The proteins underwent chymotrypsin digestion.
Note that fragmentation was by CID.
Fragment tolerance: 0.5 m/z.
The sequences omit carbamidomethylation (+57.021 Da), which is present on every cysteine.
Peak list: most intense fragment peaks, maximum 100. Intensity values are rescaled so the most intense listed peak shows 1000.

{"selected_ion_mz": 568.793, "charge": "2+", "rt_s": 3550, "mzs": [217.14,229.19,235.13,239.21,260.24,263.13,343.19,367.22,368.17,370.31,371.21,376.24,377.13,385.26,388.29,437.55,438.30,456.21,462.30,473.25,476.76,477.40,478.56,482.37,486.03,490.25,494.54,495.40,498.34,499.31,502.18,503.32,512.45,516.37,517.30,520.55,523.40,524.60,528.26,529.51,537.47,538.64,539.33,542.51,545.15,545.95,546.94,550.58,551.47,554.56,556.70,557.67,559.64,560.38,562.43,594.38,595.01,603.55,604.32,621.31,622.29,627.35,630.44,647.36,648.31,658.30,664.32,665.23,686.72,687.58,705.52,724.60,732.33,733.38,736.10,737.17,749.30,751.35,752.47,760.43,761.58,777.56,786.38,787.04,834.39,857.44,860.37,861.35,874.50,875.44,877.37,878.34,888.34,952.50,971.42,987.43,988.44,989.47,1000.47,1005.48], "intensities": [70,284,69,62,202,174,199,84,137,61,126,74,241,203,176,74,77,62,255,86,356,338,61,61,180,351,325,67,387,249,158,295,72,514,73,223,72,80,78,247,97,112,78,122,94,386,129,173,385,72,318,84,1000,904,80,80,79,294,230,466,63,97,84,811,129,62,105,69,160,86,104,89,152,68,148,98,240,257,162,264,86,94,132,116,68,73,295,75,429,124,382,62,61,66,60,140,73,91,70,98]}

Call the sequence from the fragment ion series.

Precursor record: m/z 568.793 | charge 2+ | neutral mass 1135.571 Da.

With water plus a proton (19.018) as the starting point, the y ladder from the C-terminus reads:
y2 260.24: +241.22 = tentatively K/Q + L/I, order unknown
y3 388.29: +128.05 = K/Q
y4 516.37: +128.08 = K/Q
y5 647.36: +130.99 = M
y6 760.43: +113.07 = L/I
y7 874.50: +114.07 = N
y8 989.47: +114.97 = D
MH+ minus the last y ion: 147.11 = F

b series from the N-terminal end, starting value H+ (1.007):
b2 263.13: +262.12 = tentatively D + F, or D + M(+15.99), or M + M, or V + Y, order unknown
b3 377.13: +114.00 = N
b4 490.25: +113.12 = L/I
b5 621.31: +131.06 = M
b6 749.30: +127.99 = K/Q
b7 877.37: +128.07 = K/Q
b8 1005.48: +128.11 = K/Q
What is left from the last b ion to MH+ less water: 113.09 = L/I

Matched peptide: FDNLMQQKL. Calculated mass: 1135.570 Da. Caveat: nothing in these steps tells L from I or K from Q.

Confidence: high, 99%
Interpreted peaks:
- a2, 235.13
- y2, 260.24
- b2, 263.13
- y3-H2O, 370.31
- y3-NH3, 371.21
- b3, 377.13
- y3, 388.29
- b4-NH3, 473.25
- b4, 490.25
- y4, 516.37
- y4 13C, 517.30
- parent-H2O++, 559.64
- b5, 621.31
- b5 13C, 622.29
- y5, 647.36
- y5 13C, 648.31
- b6-NH3, 732.33
- b6-NH3 13C, 733.38
- b6, 749.30
- y6, 760.43
- y6 13C, 761.58
- y7-NH3, 857.44
- b7-NH3, 860.37
- b7-NH3 13C, 861.35
- y7, 874.50
- y7 13C, 875.44
- b7, 877.37
- b7 13C, 878.34
- y8-H2O, 971.42
- b8-H2O, 987.43
- y8, 989.47
- b8, 1005.48